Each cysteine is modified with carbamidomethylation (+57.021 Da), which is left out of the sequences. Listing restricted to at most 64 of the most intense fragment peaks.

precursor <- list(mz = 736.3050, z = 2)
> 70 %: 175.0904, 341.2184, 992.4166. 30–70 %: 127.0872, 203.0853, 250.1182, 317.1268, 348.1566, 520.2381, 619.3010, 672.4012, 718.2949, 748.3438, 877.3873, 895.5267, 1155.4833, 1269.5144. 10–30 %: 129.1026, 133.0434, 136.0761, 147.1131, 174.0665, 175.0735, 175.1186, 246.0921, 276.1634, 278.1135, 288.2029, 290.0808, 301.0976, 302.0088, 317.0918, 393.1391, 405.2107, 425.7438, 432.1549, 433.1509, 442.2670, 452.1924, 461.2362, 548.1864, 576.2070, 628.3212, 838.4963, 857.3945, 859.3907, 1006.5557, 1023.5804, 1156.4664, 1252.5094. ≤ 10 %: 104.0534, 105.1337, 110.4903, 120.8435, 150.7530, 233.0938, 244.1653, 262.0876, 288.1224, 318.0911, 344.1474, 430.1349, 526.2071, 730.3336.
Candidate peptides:
1. AMNYDEEVDETR (confident)
Formula: C59H90N16O26S
Theoretical neutral mass: 1470.5933 Da
Mass error: +1.5 ppm
Matched intensity: 49%
Cleavages seen: 10 of 11
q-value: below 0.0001
Order taken from the database: A1-M2
Peak annotations: 104.0534 (immonium M) | 136.0761 (immonium Y) | 175.0904 (a2) | 175.1186 (y1) | 203.0853 (b2) | 246.0921 (internal MN) | 250.1182 (internal NY-28) | 276.1634 (y2) | 278.1135 (internal NY) | 317.1268 (b3) | 344.1474 (internal EVD) | 393.1391 (internal NYD) | 405.2107 (y3) | 520.2381 (y4) | 619.3010 (y5) | 730.3336 (y6-18) | 748.3438 (y6) | 859.3907 (y7-18) | 877.3873 (y7) | 992.4166 (y8) | 1155.4833 (y9) | 1252.5094 (y10-17) | 1269.5144 (y10)
Looks chimeric with: GTCEQGPSIVTPPK [z=2] - 147.1131 (y1) | 244.1653 (y2) | 341.2184 (y3) | 442.2670 (y4) | 576.2070 (b5) | 838.4963 (y8) | 895.5267 (y9) | 1023.5804 (y10)

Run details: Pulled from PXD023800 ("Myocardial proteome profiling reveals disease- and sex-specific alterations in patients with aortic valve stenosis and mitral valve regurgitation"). The sample was prepared from Homo sapiens. Conditions of this sample: run type: pooled QC; method: Q Exactive HF-X, label-free data-dependent acquisition, unfractionated. Digestion was done with trypsin. Fragment ions were generated by HCD.